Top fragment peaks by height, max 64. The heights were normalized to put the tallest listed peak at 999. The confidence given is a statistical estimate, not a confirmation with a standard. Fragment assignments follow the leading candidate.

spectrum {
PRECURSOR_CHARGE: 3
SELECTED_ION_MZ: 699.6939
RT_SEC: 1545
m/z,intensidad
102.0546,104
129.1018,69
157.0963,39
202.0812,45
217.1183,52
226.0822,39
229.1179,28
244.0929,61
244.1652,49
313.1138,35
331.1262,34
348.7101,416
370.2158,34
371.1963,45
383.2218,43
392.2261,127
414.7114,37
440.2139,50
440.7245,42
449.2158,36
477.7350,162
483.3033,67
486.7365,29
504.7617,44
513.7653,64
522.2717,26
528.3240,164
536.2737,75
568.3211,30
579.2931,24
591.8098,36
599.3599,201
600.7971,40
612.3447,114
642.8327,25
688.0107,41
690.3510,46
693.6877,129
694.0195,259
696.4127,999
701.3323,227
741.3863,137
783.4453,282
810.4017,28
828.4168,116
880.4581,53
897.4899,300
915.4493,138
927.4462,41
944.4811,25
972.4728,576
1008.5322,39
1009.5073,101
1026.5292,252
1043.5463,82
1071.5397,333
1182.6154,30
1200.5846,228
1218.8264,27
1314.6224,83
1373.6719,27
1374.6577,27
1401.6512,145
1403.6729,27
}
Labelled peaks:
y2	244.1652
y5	528.3240
y6	599.3599
y7	696.4127
y7++	348.7101
y8	783.4453
y8++	392.2261
y9	897.4899
y10	1026.5292
y10++	513.7653
y12	1182.6154
y12++	591.8098
b3	370.2158
b4	483.3033
b5	612.3447
b6	741.3863
b6++	371.1963
b7	828.4168
b7++	414.7114
b8	915.4493
b9	972.4728
b9++	486.7365
b10	1071.5397
b10++	536.2737
b11	1200.5846
b11++	600.7971
b12	1314.6224
b13	1401.6512
b13++	701.3323
b18++	927.4462
y1-H2O	129.1018
y8-H2O++	383.2218
y9-NH3	880.4581
y10-NH3	1009.5073
y10-H2O++	504.7617
b7-H2O	810.4017
b9-H2O++	477.7350
a9	944.4811
a10	1043.5463
prec-H2O+++	693.6877
prec-NH3+++	694.0195
int(GV)	157.0963
int(NS)	202.0812
int(EN-H2O)	226.0822
int(VE)	229.1179
int(EN)	244.0929
int(ENS-H2O)	313.1138
int(ENS)	331.1262
immonium E	102.0546
Match: RVNLEESSGVENSPAGARPK (0.99)
Mods: none
Precursor error: -0.6 ppm
Share of listed intensity explained: 93%
Bond coverage: 14 of 19
Measured neutral mass: 2096.060 Da

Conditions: The sample material stems from Homo sapiens. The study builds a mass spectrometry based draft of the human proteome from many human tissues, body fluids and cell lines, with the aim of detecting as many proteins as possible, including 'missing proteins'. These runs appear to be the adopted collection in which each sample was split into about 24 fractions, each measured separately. Fragmentation | HCD.